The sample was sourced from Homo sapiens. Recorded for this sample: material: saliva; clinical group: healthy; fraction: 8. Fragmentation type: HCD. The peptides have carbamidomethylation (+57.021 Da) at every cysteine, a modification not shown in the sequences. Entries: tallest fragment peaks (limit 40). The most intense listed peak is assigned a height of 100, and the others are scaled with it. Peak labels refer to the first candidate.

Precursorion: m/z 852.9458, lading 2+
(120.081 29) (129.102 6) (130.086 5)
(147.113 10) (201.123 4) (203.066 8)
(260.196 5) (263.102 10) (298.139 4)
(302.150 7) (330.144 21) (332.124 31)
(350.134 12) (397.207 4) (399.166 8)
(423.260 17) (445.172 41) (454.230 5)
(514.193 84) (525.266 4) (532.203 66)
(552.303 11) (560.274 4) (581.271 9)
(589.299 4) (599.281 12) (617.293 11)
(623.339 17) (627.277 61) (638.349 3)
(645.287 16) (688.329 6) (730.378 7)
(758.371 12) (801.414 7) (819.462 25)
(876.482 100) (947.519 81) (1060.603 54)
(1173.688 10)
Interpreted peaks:
* 120.081 = imm. F
* 129.102 = y1-H2O
* 130.086 = y1-NH3
* 147.113 = y1
* 201.123 = internal SL
* 203.066 = internal DS
* 260.196 = y2
* 263.102 = internal FD
* 302.150 = a3
* 330.144 = b3
* 332.124 = internal FDS-H2O
* 350.134 = internal FDS
* 397.207 = internal PVAE
* 423.260 = y3
* 445.172 = b4
* 514.193 = b5-H2O
* 532.203 = b5
* 552.303 = y4
* 560.274 = internal PVAEY
* 617.293 = a6
* 623.339 = y5
* 627.277 = b6-H2O
* 645.287 = b6
* 730.378 = a7
* 758.371 = b7
* 819.462 = y7
* 876.482 = y8
* 947.519 = y9
* 1060.603 = y10
* 1173.688 = y11
Rank 1: (pyro)-QAFDSLLAGPVAEYLK (almost certain, 99%)
Error: +0.0 ppm; Share of listed intensity explained: 92%; Backbone bonds with an ion: 12 of 15; Measured neutral mass: 1703.877 Da